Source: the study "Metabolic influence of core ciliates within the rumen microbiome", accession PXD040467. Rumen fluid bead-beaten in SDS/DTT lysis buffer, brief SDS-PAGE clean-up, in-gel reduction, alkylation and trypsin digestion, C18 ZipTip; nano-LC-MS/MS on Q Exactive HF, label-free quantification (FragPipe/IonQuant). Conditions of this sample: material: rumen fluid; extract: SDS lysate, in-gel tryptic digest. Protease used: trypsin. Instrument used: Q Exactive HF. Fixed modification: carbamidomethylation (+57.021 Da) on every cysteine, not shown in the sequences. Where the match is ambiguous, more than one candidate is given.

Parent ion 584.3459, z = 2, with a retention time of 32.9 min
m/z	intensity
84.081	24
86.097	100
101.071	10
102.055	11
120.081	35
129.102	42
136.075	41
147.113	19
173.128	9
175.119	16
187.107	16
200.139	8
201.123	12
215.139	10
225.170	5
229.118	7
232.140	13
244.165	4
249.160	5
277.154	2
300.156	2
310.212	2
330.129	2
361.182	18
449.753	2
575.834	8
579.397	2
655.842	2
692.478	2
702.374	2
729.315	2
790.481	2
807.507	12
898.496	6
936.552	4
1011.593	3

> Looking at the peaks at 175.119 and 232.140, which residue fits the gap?
Taking the difference yields 57.021, in agreement with glycine (G), residue mass 57.021.

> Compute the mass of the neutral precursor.
Using (m/z − 1.00728) × 2, the mass is 1166.677 Da.

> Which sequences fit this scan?
1. RLPVLLDEGR | very high

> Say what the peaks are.
86.097 is Imm-L/I, 102.055 is Imm-E, 175.119 is y1, 201.123 is int. LD-CO, 229.118 is int. LD, 232.140 is y2, 310.212 is int. LPV, 361.182 is y3, 449.753 is y8^2+, 575.834 is p-NH3^2+, 579.397 is b5, 692.478 is b6, 702.374 is y6, 790.481 is b7-NH3, 807.507 is b7, 898.496 is y8, 936.552 is b8

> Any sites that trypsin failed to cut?
1 in total, after R1.